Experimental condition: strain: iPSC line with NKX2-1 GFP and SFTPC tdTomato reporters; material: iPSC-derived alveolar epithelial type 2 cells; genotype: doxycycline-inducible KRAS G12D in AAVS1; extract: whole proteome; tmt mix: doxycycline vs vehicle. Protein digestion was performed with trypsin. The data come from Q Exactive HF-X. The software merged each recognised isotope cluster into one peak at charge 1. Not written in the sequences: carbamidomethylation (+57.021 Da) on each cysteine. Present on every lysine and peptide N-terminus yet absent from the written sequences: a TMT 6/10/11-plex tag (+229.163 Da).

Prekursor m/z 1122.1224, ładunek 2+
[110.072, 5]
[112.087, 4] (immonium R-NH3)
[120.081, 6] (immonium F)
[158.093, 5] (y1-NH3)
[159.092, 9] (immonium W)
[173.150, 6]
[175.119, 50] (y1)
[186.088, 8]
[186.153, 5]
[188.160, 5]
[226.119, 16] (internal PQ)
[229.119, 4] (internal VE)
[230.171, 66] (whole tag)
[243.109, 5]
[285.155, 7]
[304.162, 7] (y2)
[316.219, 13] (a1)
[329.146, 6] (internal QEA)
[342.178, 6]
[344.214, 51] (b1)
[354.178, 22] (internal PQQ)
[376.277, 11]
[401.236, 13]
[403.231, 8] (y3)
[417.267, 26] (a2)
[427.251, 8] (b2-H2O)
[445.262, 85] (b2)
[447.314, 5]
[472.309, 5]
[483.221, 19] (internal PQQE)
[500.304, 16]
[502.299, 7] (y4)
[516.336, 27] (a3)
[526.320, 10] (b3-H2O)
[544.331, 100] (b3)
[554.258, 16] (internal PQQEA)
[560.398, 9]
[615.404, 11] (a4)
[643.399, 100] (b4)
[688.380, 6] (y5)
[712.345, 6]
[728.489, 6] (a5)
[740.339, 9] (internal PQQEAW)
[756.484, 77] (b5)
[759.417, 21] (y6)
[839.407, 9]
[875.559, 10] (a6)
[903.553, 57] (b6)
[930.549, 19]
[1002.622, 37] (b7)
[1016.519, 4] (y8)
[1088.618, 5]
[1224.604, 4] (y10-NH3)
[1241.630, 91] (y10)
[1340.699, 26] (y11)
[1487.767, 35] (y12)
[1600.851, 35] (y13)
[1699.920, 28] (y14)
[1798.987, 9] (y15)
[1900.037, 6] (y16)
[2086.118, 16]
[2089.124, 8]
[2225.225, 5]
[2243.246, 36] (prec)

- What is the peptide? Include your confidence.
  * NTVVLFVPQQEAWVVER, 0.99

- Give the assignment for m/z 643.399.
  The identity of the m/z 643.399 peak is b4: the first 4 residues (NTVV), charge 1+.